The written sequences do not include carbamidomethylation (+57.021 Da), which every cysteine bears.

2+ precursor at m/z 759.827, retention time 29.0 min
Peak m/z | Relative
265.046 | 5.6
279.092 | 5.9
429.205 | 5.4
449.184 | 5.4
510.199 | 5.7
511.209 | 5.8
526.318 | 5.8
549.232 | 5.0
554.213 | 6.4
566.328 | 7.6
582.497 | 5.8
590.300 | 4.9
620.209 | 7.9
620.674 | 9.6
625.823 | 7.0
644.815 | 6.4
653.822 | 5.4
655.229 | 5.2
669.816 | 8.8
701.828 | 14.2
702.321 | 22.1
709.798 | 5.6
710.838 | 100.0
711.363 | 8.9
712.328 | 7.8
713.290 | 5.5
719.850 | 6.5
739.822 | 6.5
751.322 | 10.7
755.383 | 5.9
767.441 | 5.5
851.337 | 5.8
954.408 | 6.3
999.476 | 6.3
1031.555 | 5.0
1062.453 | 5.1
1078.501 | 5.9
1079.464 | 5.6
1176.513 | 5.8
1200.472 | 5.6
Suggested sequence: [+42.0106]-AENHCELLS[+79.9663]PAR
Reliability: low, 60%
Other contenders: none found
Peak annotations:
ion	m/z
y4	510.199
y7-H3PO4	767.441
p-H3PO4++	710.838
p-NH3++	751.322

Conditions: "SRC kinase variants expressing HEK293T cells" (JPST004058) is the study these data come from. The biological source of the sample is Homo sapiens. Proteins were digested with trypsin.